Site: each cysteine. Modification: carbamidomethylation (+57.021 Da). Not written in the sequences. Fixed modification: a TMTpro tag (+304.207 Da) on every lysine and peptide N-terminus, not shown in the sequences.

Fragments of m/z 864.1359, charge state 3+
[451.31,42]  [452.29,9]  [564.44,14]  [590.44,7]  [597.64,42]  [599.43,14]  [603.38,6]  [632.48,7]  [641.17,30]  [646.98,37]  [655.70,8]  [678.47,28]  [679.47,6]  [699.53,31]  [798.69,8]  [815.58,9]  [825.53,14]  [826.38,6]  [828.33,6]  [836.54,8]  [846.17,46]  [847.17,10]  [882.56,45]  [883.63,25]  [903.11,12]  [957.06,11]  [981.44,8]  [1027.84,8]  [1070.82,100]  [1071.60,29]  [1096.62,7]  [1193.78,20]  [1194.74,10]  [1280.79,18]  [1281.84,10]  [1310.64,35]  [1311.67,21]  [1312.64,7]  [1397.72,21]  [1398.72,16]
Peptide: FN[Deamidated]GEDIDTISPTLGFNIK
Est. probability: 0.90
Not ruled out: none found
Mods: deamidation on N2; Precursor mass error: +1.4 ppm; Intensity explained: 81%; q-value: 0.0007; Protein match: ADP-ribosylation factor-like protein 2 (ARL2, P36404); Residues: 36-53; Neutral mass: 2589.386 Da
Peak labels:
451.31,y1
564.44,y2
678.47,y3
825.53,y4
882.56,y5
1193.78,y8
597.64,y8++
1280.79,y9
641.17,y9++
981.44,b6
599.43,b8++
1310.64,b9
655.70,b9++
1397.72,b10
699.53,b10++
798.69,b12++
957.06,b15++
1070.82,b17++
646.98,b9-H2O++
846.17,b13-H2O++
679.47,y3 M+1
826.38,y4 M+1
1194.74,y8 M+1
1281.84,y9 M+1
1311.67,b9 M+1
1398.72,b10 M+1

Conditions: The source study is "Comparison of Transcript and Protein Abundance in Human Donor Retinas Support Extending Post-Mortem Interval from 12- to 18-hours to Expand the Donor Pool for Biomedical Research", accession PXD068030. Derived from Homo sapiens. Experimental condition: material: retina (macular punch inferior to fovea); mixed in multiplex: post-mortem interval 12 h and 18 h, 7 donors; fraction: high pH fraction 29% acetonitrile. Protease: trypsin. Mass spectrometer Orbitrap Eclipse, fragmentation CID. Fragment m/z values are accurate only to about 0.5.